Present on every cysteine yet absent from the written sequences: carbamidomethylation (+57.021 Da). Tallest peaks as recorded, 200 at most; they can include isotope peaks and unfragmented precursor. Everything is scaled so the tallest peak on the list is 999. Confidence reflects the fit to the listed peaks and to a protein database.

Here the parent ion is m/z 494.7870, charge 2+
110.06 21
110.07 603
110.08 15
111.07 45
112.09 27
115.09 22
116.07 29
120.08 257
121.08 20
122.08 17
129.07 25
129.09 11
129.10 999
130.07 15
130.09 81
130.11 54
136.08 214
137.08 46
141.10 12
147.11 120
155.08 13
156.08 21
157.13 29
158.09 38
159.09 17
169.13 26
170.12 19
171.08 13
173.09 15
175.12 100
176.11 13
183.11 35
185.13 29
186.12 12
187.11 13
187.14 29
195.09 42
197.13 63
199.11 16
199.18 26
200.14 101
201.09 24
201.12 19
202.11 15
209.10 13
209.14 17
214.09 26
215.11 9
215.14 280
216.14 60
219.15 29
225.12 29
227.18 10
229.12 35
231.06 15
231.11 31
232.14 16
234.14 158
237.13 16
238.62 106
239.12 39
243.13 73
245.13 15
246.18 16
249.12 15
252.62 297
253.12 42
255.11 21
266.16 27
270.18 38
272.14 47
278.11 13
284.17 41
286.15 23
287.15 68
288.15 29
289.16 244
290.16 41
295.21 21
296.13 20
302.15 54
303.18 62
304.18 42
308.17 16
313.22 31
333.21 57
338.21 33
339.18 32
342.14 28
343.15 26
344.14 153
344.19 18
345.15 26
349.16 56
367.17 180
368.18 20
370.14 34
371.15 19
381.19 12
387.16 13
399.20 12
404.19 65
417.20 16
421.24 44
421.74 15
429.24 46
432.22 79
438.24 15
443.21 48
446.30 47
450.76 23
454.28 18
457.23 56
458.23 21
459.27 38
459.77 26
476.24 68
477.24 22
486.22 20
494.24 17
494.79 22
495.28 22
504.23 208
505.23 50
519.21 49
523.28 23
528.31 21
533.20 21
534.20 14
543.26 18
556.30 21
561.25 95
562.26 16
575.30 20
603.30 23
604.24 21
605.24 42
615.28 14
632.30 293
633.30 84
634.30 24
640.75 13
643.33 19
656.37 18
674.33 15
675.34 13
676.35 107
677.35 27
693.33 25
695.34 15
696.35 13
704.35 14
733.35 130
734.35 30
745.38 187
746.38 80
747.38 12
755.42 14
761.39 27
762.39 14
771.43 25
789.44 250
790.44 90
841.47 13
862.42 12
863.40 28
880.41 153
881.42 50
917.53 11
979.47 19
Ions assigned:
129.10  y1-18
130.09  y1-17
130.11  y1-18 M+1
147.11  y1
183.11  b2-17
200.14  b2
215.14  y4-17^2
216.14  y2-18
234.14  y2
295.21  b3-18
313.22  b3
333.21  y3
446.30  y4
450.76  y8-17^2
459.27  y8^2
459.77  y8^2 M+1
494.79  precursor^2
676.35  y6
677.35  y6 M+1
771.43  y7-18
789.44  y7
790.44  y7 M+1
917.53  y8
Ranking:
* AKLDDLVSK	very strong, 99%
Mods: none; Formula: C43H77N11O15; Calculated monoisotopic mass: 987.5601 Da; Error: -0.6 ppm; Backbone bonds with an ion: 7 of 8; Source protein: Outer membrane protein or related peptidoglycan-associated (Lipo)protein (ompA, Q1LQH8); Location: 115-123; Organism: Cupriavidus metallidurans; Stretches of unproven order: none
Further peaks fit a co-eluting peptide: HGTAHVFTLDDNR [z=3] - y1 175.12, b2 195.09, y2 289.16, b3 296.13, b4 367.17, y3 404.19, b5 504.23, y4 519.21, b6 603.30, y5 632.30, y6 733.35, y7 880.41

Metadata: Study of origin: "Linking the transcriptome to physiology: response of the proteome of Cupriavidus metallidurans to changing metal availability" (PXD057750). Species: Cupriavidus metallidurans CH34. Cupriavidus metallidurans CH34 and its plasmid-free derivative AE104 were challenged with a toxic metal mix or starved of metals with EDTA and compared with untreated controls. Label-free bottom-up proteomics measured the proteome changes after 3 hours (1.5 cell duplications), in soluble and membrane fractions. Recorded for this sample: medium: Tris-buffered mineral salt medium with sodium gluconate. Proteins were cut into peptides with trypsin. Mass spectrometer Orbitrap Exploris 480, fragmentation HCD.